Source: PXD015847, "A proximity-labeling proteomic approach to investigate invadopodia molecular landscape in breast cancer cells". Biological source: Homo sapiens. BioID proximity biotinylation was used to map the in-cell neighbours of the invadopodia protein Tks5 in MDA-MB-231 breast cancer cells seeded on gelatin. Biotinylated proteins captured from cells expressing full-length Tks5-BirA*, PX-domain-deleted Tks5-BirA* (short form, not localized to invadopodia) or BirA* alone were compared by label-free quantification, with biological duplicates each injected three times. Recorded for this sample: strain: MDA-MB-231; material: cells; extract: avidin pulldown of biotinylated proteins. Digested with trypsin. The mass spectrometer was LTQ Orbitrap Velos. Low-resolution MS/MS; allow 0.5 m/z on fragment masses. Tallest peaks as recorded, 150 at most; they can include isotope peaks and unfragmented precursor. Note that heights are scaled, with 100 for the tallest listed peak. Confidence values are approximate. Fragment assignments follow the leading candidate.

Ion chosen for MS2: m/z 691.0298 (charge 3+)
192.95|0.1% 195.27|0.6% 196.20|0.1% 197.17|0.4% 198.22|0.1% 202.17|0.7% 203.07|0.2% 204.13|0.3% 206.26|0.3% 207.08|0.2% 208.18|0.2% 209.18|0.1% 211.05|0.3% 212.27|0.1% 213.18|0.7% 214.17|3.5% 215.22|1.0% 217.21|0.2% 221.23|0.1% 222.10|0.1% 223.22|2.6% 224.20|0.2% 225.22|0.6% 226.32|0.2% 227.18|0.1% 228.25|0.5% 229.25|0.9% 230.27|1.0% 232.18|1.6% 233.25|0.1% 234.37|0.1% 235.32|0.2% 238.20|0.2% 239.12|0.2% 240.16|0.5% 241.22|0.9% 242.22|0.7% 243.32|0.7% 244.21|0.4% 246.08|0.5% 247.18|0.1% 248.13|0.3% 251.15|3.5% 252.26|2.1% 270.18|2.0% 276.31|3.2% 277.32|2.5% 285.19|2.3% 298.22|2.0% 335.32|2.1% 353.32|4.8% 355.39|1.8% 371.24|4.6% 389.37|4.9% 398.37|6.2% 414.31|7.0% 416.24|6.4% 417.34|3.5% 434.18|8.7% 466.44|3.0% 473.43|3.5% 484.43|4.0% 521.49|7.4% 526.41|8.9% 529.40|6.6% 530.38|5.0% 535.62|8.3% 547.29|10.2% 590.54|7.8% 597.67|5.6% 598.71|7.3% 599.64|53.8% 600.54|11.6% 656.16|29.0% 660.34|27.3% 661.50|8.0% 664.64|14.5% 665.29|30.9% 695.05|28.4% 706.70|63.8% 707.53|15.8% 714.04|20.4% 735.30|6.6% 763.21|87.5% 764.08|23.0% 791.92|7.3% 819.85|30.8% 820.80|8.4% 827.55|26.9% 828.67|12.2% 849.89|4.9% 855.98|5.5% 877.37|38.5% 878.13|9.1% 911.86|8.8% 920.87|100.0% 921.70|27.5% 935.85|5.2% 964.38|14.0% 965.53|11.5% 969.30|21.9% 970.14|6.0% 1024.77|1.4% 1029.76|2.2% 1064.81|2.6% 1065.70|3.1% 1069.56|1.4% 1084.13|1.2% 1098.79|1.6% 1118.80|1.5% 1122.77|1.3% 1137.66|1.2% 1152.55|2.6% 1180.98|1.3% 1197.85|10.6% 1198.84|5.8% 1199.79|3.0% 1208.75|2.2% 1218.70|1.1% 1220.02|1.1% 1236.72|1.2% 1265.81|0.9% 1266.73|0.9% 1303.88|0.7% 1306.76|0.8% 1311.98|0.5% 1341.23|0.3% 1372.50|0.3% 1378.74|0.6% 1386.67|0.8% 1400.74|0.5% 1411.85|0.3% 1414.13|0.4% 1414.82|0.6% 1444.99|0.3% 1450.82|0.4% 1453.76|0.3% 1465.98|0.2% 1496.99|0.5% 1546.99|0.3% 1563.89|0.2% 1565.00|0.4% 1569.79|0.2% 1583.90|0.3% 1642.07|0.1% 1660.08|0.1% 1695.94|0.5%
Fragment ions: 473.43 [y4]; 827.55 [y7]; 414.31 [y7++]; 1029.76 [y9]; 1197.85 [y11]; 599.64 [y11++]; 656.16 [y12++]; 706.70 [y13++]; 763.21 [y14++]; 819.85 [y15++]; 877.37 [y16++]; 920.87 [y17++]; 964.38 [y18++]; 434.18 [b4]; 547.29 [b5]; 660.34 [b6]; 590.54 [y11-H2O++]; 214.17 [b2-H2O]; 416.24 [b4-H2O]; 529.40 [b5-H2O]; 911.86 [y17-H2O++ or y17-NH3++]; 661.50 [b6 isotope]; 828.67 [y7 isotope]; 1198.84 [y11 isotope]
Best hit: [+57.0215]-SSSDLITLPATTPPC[+57.0215]PTKK - more likely than not, 70%